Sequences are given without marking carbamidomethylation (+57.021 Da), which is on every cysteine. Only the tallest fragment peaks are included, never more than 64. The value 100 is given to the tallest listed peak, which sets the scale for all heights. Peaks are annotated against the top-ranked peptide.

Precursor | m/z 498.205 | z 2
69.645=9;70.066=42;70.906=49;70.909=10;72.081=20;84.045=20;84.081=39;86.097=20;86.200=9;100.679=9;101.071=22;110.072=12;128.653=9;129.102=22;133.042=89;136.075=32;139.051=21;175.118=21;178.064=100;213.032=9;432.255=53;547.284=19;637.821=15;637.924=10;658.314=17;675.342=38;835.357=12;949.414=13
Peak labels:
- y1 +R, 175.118
- y4 +GVT, 432.255
- y5 +D, 547.284
- y6 +Q, 675.342
- y7 +C, 835.357
- y6-NH3, 658.314
- a1, 133.042
- V immonium, 72.081
- Q-NH3 immonium, 84.045
- Q immonium, 101.071
Likeliest peptide: CCQDGVTR 99%
Molecular formula: C36H62N14O15S2
Theoretical neutral mass: 994.3960 Da
Explained intensity: 42%
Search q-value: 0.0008
Residues the ladder does not order: G5-T7

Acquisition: The biological material was derived from Homo sapiens. Sample details: material: cerebrospinal fluid. Digestion protease: trypsin. Source instrument: Q Exactive. These are deconvoluted peaks, so an ion of higher charge, the precursor included, can appear at its 1+ m/z.